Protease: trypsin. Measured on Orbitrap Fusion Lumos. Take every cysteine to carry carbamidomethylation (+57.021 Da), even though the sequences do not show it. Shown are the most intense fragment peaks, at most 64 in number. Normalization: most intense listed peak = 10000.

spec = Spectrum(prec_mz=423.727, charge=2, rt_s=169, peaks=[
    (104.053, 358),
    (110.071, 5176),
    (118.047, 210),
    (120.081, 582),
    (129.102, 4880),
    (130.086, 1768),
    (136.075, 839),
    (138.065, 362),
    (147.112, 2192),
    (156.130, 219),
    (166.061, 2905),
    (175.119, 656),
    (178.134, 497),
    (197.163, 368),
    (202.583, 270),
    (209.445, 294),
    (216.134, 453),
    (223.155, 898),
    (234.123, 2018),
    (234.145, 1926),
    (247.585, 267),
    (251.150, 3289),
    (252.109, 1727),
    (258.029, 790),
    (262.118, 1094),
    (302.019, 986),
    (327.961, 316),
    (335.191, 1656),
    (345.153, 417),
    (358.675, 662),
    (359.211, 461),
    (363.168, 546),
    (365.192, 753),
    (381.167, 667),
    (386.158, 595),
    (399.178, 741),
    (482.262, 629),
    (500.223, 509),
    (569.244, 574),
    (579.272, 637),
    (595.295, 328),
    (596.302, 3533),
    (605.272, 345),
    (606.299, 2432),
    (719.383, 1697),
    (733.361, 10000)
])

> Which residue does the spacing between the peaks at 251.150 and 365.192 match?
The residue mass of asparagine (N) is 114.043, which matches the gap of 114.042.

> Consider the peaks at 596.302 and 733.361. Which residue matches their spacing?
Between the peaks lies a gap of 137.059, matching histidine (H), for which the residue mass is 137.059.

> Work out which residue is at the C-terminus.
That is lysine (K).

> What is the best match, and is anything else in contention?
1. IHNFTSK: confident

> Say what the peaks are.
733.361 -> y6, 110.071 -> immonium H, 129.102 -> y1-H2O, 596.302 -> y5, 251.150 -> b2, 147.112 -> y1, 234.123 -> NF-CO internal, 234.145 -> y2, 130.086 -> y1-NH3, 252.109 -> HN internal, 335.191 -> y3, 262.118 -> NF internal, 223.155 -> a2, 365.192 -> b3, 399.178 -> HNF internal, 358.675 -> y6-NH3^2, 579.272 -> y5-NH3, 482.262 -> y4, 120.081 -> immonium F, 363.168 -> NFT internal, 500.223 -> HNFT internal, 216.134 -> y2-H2O, 345.153 -> NFT-H2O internal, 595.295 -> b5-H2O

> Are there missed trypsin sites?
Missed sites: 0.